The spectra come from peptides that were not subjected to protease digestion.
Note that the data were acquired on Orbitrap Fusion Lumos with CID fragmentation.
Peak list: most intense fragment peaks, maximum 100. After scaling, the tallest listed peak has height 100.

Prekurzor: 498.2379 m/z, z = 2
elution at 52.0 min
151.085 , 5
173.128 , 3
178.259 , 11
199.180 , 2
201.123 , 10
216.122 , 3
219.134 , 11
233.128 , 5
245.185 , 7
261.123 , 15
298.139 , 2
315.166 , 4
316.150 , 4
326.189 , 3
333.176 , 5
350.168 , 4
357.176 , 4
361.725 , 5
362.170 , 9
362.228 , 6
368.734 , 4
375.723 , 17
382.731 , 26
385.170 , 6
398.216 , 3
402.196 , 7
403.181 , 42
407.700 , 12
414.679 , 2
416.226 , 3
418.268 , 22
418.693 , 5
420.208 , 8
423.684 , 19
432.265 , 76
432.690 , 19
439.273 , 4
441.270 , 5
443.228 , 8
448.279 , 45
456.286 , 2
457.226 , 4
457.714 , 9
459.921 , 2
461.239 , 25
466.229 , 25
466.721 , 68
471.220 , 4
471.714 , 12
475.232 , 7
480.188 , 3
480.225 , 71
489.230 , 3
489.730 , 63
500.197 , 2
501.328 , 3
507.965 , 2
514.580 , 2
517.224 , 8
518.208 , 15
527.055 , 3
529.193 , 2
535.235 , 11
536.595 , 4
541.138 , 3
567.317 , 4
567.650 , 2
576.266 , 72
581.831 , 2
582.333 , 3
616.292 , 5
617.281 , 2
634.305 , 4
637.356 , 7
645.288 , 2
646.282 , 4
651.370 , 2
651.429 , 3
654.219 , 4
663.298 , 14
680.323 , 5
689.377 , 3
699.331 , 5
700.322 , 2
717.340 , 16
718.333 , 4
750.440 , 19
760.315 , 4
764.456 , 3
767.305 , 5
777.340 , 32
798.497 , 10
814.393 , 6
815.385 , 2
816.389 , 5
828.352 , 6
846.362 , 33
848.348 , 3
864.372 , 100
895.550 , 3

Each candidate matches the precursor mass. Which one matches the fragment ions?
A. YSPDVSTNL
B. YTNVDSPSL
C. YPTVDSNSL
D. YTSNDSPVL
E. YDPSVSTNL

It's C: YPTVDSNSL. b and y ions with a match: 1 for A, 3 for B, 12 for C, 1 for D and 1 for E.

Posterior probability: 0.99
Fragment matches:
- y2, 219.134
- y3, 333.176
- y4, 420.208
- y5, 535.235
- y6, 634.305
- b2, 261.123
- b3, 362.170
- b4, 461.239
- b5, 576.266
- b6, 663.298
- b7, 777.340
- b8, 864.372
- y2-18, 201.123
- y3-18, 315.166
- y3-17, 316.150
- y4-18, 402.196
- y4-17, 403.181
- y5-18, 517.224
- y5-17, 518.208
- y6-18, 616.292
- y6-17, 617.281
- y7-18, 717.340
- y8-18, 814.393
- y8-17, 815.385
- b4-18, 443.228
- b6-18, 645.288
- b7-17, 760.315
- b8-18, 846.362
- a2, 233.128
- prec-18^2+, 489.230